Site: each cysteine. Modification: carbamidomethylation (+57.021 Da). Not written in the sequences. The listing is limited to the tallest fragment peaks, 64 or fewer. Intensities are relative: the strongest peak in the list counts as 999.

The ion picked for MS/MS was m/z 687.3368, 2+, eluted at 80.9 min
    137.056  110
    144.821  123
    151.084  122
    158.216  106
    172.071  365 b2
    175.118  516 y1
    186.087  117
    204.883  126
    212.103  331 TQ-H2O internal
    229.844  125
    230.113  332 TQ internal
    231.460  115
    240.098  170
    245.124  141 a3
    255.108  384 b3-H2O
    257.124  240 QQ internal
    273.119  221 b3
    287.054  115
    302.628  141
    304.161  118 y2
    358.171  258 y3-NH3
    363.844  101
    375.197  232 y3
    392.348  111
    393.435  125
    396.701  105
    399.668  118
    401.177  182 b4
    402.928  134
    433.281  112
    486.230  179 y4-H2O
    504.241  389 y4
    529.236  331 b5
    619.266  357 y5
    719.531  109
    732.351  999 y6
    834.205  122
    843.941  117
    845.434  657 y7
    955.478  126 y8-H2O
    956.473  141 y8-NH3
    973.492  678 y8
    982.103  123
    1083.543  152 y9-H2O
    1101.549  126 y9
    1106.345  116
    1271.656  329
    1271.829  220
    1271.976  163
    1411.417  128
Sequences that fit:
- [Carbamyl]-GATQQILDEAER (fairly confident)
Modifications: carbamylation on the N-terminus; Elemental formula: C55H92N18O23; Calculated mass: 1372.6583 Da; Precursor mass error: +0.6 ppm; Bond coverage: 10 of 11; Protein's organism: Homo sapiens; Observed mass: 1372.659 Da

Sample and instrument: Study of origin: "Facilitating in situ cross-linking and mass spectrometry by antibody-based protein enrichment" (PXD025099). The sample was prepared from Homo sapiens. Enzyme: trypsin. Mass spectrometer: Q Exactive HF. Fragmentation method: HCD.